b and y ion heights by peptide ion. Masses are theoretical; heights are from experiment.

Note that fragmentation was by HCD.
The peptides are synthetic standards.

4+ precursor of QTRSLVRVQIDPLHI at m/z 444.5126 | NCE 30
132.102	419	y1
240.152	136	y4^2
269.161	999	y2
382.245	136	y3
470.788	144	b8^2
479.298	555	y4
534.817	654	b9^2
549.662	117	y14^3
591.359	102	b10^2
594.325	151	y5
648.873	151	b11^2
697.399	69	b12^2

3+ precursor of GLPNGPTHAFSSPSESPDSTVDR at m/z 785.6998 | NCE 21
171.113	82	b2
175.119	33	y1
268.166	16	b3
290.146	25	y2
382.208	11	b4
389.214	18	y3
395.190	333	y7^2
438.707	130	y8^2
496.751	31	b10^2
503.228	19	y9^2
540.267	20	b11^2
577.294	67	y5
583.783	104	b12^2
595.270	999	y11^2
632.309	48	b13^2
638.786	185	y12^2
675.826	73	b14^2
682.302	47	y13^2
692.321	55	y6
740.347	178	b15^2
755.836	24	y14^2
783.863	303	b16^2
789.374	759	y7
832.389	13	b17^2
845.426	23	b9
876.406	325	y8
933.419	13	b19^2
958.935	53	y18^2
987.445	109	y19^2
992.495	58	b10
1005.448	100	y9
1044.467	55	y20^2
1079.527	55	b11
1092.480	75	y10
1092.993	339	y21^2
1149.535	33	y22^2
1166.559	193	b12
1189.533	163	y11
1276.565	24	y12
1363.597	28	y13
1479.686	23	b15
1566.718	28	b16

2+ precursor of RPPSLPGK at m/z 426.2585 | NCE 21
147.113	158	y1
204.134	40	y2
254.161	27	b2
301.187	655	y3
324.695	55	b6^2
348.208	16	y7^2
353.206	12	b7^2
414.271	15	y4
438.246	53	b4
551.330	999	b5
598.356	21	y6
648.383	15	b6
695.409	149	y7
705.404	298	b7

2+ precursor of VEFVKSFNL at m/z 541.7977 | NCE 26
132.102	94	y1
229.118	999	b2
246.145	60	y2
376.187	147	b3
393.213	7	y3
419.229	10	b7^2
427.742	44	y7^2
475.255	42	b4
476.250	28	b8^2
480.245	14	y4
492.263	8	y8^2
603.350	9	b5
608.340	210	y5
690.382	30	b6
707.409	187	y6
837.451	89	b7
854.477	810	y7
951.493	62	b8
983.520	127	y8

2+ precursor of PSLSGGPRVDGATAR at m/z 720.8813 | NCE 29
175.119	387	y1
185.092	91	b2
298.176	24	b3
385.208	29	b4
471.759	23	y9^2
475.262	999	y5
500.270	29	y10^2
528.781	26	y11^2
590.289	42	y6
628.839	33	y13^2
689.358	118	y7
966.500	928	b10
1266.644	184	b14